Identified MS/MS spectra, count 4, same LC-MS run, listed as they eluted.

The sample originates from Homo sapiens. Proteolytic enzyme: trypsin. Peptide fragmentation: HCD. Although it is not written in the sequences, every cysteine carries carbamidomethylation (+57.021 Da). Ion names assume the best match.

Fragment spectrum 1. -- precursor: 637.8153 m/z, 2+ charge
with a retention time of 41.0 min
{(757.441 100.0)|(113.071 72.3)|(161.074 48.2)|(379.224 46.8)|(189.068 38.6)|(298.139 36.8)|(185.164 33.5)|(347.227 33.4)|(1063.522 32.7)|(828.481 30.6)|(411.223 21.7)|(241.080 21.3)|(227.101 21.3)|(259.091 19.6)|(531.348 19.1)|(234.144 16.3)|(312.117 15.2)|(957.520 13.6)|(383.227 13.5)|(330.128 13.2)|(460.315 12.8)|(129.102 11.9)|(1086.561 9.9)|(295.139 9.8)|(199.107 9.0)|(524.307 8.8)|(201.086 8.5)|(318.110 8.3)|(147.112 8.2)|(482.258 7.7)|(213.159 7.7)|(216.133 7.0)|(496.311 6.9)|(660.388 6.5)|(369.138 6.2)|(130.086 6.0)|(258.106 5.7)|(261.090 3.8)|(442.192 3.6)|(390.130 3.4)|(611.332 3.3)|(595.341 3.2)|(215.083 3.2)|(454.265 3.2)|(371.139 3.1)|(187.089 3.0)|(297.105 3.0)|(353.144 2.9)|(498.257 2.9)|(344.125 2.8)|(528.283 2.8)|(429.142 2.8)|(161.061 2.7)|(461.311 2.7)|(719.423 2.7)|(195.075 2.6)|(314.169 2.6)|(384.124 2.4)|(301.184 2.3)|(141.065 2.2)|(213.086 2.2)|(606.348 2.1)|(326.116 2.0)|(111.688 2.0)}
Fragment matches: 147.112: y_1 +K | 234.144: y_2 +S | 347.227: y_3 +L | 460.315: y_4 +I | 531.348: y_5 +A | 660.388: y_6 +E | 757.441: y_7 +P | 379.224: y_7 2+ | 828.481: y_8 +A | 957.520: y_9 +E | 1086.561: y_10 +Q(+0.98) | 189.068: b_2 +GM | 318.110: b_3 +Q(+0.98) | 129.102: y_1-H2O | 130.086: y_1-NH3 | 216.133: y_2-H2O | 429.142: b_4-H2O | 161.074: a_2 | 199.107: internal-PE-CO | 201.086: internal-EA | 227.101: internal-PE | 241.080: internal-Q(+0.98)E-H2O | 259.091: internal-Q(+0.98)E | 261.090: internal-MQ(+0.98) | 298.139: internal-EAP | 312.117: internal-Q(+0.98)EA-H2O | 314.169: internal-EAI | 330.128: internal-Q(+0.98)EA | 390.130: internal-MQ(+0.98)E | 411.223: internal-PEAI | 524.307: internal-PEAIL
Peptide candidates:
#1 GMQ(+0.98)EAPEAILSK, confident, 99%
Modified residues: deamidation on Q3; Chemical formula: C54H91N13O20S; Backbone bonds with an ion: 10 of 11; Precursor neutral mass: 1273.616 Da

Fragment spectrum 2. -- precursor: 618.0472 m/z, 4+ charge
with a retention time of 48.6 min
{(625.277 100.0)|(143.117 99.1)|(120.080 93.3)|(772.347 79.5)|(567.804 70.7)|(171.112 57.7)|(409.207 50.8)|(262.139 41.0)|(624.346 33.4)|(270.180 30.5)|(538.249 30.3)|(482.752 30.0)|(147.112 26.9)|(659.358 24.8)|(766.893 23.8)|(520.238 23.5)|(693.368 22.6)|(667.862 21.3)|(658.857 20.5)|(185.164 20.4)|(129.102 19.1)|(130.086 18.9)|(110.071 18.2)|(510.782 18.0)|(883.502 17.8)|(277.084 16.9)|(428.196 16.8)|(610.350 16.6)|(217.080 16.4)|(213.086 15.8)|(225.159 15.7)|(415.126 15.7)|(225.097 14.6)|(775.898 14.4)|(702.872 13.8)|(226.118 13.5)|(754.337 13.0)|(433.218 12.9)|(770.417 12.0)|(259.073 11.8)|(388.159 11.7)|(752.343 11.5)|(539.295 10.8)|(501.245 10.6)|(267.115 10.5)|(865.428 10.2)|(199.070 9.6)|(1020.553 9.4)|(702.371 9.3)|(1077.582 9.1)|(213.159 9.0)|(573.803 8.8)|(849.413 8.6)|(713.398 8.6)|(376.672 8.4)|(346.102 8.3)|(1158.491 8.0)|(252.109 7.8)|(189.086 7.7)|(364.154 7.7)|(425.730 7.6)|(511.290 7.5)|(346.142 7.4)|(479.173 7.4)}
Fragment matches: 147.112: y_1 +K | 262.139: y_2 +D | 409.207: y_3 +F | 538.249: y_4 +E | 625.277: y_5 +S | 772.347: y_6 +F | 171.112: b_2 +AV | 270.180: b_3 +V | 770.417: b_7 | 883.502: b_8 +I | 1020.553: b_9 +H | 510.782: b_9 2+ | 567.804: b_10 2+ +N | 624.346: b_11 2+ +L | 667.862: b_12 2+ +S | 775.898: b_14 2+ +SE | 849.413: b_15 2+ +M(+15.99) | 129.102: y_1-H2O | 130.086: y_1-NH3 | 520.238: y_4-H2O | 754.337: y_6-H2O | 1158.491: y_10-CH4SO | 658.857: b_12-H2O 2+ | 702.371: b_13-H2O 2+ | 766.893: b_14-H2O 2+ | 143.117: a_2 | 185.164: internal-VL-CO | 189.086: internal-SE-CO | 199.070: internal-SE-H2O | 213.159: internal-VL | 217.080: internal-SE | 225.097: internal-SH | 252.109: internal-HN | 259.073: internal-EM(+15.99)-H2O | 277.084: internal-EM(+15.99) | 388.159: internal-SHY | 479.173: internal-SEFD | 501.245: internal-LSHY | 110.071: immonium H | 120.080: immonium F | 659.358: b_12-H2O 2+ isotope | 702.872: b_13-H2O 2+ isotope
Peptide candidates:
#1 AVVLSHYIHNLSSEM(+15.99)FSEFDK, confident, 99%
Modified residues: oxidation on M15; Chemical formula: C111H165N27O35S; Backbone bonds with an ion: 15 of 20; Precursor neutral mass: 2468.160 Da

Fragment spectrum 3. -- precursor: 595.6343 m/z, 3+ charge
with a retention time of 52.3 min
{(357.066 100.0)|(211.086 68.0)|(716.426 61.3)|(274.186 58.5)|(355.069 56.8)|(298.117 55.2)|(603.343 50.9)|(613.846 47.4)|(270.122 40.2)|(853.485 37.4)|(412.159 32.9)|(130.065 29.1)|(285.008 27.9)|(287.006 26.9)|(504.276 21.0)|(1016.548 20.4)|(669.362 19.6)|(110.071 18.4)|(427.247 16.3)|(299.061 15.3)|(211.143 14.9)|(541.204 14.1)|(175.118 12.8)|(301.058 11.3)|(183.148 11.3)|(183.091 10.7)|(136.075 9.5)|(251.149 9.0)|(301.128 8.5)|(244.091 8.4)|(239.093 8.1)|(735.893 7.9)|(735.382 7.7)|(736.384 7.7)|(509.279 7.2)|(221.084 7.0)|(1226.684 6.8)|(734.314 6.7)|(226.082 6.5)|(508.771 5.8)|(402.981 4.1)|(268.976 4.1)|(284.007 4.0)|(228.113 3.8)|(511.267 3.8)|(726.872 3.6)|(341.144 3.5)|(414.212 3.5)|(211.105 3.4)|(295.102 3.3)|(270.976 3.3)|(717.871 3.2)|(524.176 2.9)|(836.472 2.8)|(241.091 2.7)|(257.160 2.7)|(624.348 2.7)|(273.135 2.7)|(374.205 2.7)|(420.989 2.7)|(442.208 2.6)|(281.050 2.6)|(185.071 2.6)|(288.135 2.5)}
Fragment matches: 175.118: y_1 +R | 274.186: y_2 +V | 504.276: y_4 +TE | 603.343: y_5 +V | 716.426: y_6 +L | 853.485: y_7 +H | 427.247: y_7 2+ | 1016.548: y_8 +Y | 1226.684: y_10 +PL | 613.846: y_10 2+ | 735.382: y_12 2+ +NE | 257.160: y_2-NH3 | 669.362: y_11-H2O 2+ | 726.872: y_12-NH3 2+ | 298.117: b_2-H2O | 412.159: b_3-H2O | 541.204: b_4-H2O | 288.135: a_2 | 183.148: internal-PL-CO | 211.143: internal-PL | 226.082: internal-NE-H2O | 244.091: internal-NE | 251.149: internal-HL | 273.135: internal-WN-CO | 301.128: internal-WN | 341.144: internal-NEP | 374.205: internal-PLY | 414.212: internal-LYH | 511.267: internal-PLYH | 624.348: internal-PLYHL | 110.071: immonium H | 136.075: immonium Y
Peptide candidates:
#1 (+42.01)-SWNEPLYHLVTEVR, confident, 99%
Modified residues: acetylation on the N-terminus; Chemical formula: C82H121N21O24; Backbone bonds with an ion: 9 of 13; Precursor neutral mass: 1783.881 Da

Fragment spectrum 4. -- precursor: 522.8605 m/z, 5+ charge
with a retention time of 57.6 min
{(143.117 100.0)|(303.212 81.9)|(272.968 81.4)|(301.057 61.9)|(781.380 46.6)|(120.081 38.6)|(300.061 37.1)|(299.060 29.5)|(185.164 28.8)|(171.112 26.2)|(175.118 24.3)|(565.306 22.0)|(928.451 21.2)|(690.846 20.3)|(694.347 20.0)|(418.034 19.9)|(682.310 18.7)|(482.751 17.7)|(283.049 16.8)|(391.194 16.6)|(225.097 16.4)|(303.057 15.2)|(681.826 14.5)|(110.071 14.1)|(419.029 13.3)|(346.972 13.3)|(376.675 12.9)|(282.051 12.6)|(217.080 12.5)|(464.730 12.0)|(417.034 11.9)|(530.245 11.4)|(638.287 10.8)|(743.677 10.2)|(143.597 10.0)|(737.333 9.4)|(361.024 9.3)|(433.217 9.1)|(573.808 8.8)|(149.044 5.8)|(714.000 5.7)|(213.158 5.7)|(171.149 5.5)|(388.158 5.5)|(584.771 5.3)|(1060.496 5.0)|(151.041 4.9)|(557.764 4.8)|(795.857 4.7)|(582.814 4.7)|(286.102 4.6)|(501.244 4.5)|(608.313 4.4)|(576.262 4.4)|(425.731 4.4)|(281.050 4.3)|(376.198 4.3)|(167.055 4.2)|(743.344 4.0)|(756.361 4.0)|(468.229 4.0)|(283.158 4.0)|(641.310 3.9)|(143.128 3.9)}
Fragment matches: 175.118: y_1 +R | 303.212: y_2 +K | 565.306: y_4 +FD | 283.158: y_4 2+ | 694.347: y_5 +E | 781.380: y_6 +S | 391.194: y_6 2+ | 928.451: y_7 +F | 464.730: y_7 2+ | 530.245: y_8 2+ +M | 638.287: y_10 2+ +SE | 576.262: y_14 3+ | 714.000: y_17 3+ +HYI | 171.112: b_2 +AV | 143.597: y_2-NH3 2+ | 143.117: a_2 | 185.164: internal-VL-CO | 213.158: internal-VL | 217.080: internal-SE | 225.097: internal-SH | 388.158: internal-SHY | 501.244: internal-LSHY | 110.071: immonium H | 120.081: immonium F
Peptide candidates:
#1 AVVLSHYIHNLSSEMFSEFDKR with an M+1 precursor, fairly confident, 90%
Modified residues: none; Chemical formula: C117H177N31O35S; Backbone bonds with an ion: 11 of 21; Precursor neutral mass: 2609.266 Da (M+1 peak)